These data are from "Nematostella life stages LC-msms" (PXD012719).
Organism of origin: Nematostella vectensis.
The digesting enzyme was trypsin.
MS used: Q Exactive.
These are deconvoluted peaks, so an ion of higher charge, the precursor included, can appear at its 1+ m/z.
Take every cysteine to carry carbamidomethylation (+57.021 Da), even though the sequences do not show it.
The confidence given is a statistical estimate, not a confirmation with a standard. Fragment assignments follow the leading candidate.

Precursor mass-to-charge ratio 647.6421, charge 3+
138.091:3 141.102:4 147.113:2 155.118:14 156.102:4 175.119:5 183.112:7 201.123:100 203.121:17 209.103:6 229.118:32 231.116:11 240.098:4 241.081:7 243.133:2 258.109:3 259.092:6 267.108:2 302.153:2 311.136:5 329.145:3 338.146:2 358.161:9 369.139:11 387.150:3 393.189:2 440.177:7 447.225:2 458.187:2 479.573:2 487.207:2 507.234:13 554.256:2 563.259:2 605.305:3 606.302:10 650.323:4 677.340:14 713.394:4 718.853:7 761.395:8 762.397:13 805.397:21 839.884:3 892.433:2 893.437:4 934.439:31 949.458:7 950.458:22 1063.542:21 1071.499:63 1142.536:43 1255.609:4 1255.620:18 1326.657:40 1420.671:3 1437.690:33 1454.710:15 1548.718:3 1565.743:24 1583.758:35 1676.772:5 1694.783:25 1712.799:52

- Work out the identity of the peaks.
  - 175.119: y1 +R
- 393.189: y3 +SM
- 507.234: y4 +N
- 606.302: y5 +V
- 677.340: y6 +A
- 805.397: y7 +Q
- 934.439: y8 +E
- 1071.499: y9 +H
- 1142.536: y10 +A
- 1255.620: y11 +L
- 1326.657: y12 +A
- 1454.710: y13 +Q
- 1583.758: y14 +E
- 1712.799: y15 +E
- 229.118: b2 +DL
- 358.161: b3 +E
- 487.207: b4 +E
- 1548.718: b14
- 563.259: y10-NH3²⁺
- 1437.690: y13-NH3
- 718.853: y13-H2O²⁺
- 1565.743: y14-H2O
- 1694.783: y15-H2O
- 201.123: a2
- 209.103: int. AH
- 240.098: int. EQ-H2O
- 241.081: int. EE-H2O
- 243.133: int. LE
- 258.109: int. EQ
- 259.092: int. EE
- 267.108: int. HE
- 311.136: int. EQA-H2O
- 329.145: int. EQA
- 338.146: int. AHE
- 369.139: int. EEQ-H2O
- 387.150: int. EEQ
- 458.187: int. EEQA

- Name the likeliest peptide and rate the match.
  DLEEQALAHEQAVNSMR, almost certain, 99%

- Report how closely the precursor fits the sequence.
  The m/z should be 647.6425 in theory, so the error is -0.7 ppm.

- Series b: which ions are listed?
  b2, b3, b4 and b14.

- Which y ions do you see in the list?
  y1, y3, y4, y5, y6, y7, y8, y9, y10, y11, y12, y13, y14 and y15.